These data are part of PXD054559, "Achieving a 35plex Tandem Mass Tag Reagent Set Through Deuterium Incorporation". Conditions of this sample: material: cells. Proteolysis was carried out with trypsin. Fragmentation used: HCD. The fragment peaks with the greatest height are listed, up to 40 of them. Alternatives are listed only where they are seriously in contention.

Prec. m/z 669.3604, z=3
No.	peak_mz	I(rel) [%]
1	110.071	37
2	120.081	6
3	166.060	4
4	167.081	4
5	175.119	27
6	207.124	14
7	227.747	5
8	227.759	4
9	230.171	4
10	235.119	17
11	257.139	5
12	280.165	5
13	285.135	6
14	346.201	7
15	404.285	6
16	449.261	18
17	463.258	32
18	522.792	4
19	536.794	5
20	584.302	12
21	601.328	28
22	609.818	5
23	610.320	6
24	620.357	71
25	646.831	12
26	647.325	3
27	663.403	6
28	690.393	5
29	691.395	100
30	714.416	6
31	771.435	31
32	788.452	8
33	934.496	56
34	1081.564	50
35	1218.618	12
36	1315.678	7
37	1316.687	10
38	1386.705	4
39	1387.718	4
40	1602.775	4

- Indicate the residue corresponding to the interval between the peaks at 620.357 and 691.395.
  The gap comes to 71.038. The residue that fits is alanine (A), residue mass 71.037.

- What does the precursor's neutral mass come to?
  The m/z less the proton mass (1.00728), all multiplied by 3, is 2005.059 Da.

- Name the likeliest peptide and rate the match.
  (+304.21)-VTDAPHFYGLPSLER (confident)

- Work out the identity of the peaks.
  110.071 (imm. H), 120.081 (imm. F), 175.119 (y1), 207.124 (int(PH-CO)), 235.119 (int(PH)), 257.139 (int(HF-CO)), 285.135 (int(HF)), 404.285 (b1), 463.258 (b6++), 536.794 (b7++), 584.302 (y5-NH3), 601.328 (y5), 609.818 (y10++), 610.320 (y10++ iso1), 620.357 (b3), 646.831 (b9++), 663.403 (a4), 691.395 (b4), 714.416 (y6), 771.435 (y7), 788.452 (b5), 934.496 (y8), 1081.564 (y9), 1218.618 (y10), 1315.678 (y11), 1316.687 (y11 iso1), 1386.705 (y12), 1387.718 (b10-H2O), 1602.775 (y14)